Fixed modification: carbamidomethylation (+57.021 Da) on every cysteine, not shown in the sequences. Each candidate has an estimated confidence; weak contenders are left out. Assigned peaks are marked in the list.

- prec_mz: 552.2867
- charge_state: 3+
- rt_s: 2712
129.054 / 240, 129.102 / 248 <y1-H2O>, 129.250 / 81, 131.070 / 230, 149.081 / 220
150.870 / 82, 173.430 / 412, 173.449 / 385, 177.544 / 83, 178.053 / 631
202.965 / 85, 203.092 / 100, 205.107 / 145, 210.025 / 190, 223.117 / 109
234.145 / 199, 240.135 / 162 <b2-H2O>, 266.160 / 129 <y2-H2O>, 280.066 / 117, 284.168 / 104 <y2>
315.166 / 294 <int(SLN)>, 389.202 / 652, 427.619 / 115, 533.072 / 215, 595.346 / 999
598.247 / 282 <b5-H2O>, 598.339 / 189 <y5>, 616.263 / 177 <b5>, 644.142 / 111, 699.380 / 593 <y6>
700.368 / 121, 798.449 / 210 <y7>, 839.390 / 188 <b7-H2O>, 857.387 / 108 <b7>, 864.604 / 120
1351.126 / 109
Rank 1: EKENDLQVTSLNHK - 90%
Formula: C69H115N21O26 | Monoisotopic mass: 1653.8322 Da | Matched intensity: 32% | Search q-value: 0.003 | From protein: Dynein axonemal heavy chain 8 (Dnah8, Q91XQ0) | Taxon: Mus musculus | Precursor neutral mass: 1653.838 Da

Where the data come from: Biological source: Mus musculus. Immunoprecipitation of SLX/SLXL1 from mouse testis lysate followed by mass spectrometry. Testes from wild type, Slx knockout, Slxl1 knockout and double knockout males were compared to identify interacting proteins. Testis lysate IP with SLX/SLXL1 antibody on protein A Dynabeads, on-bead trypsin digestion, C18 desalting, nano LC (C18 50 cm, 180 min gradient), Orbitrap Fusion, data-dependent CID. Enzyme used for proteolysis: trypsin. Peptides were fragmented with HCD.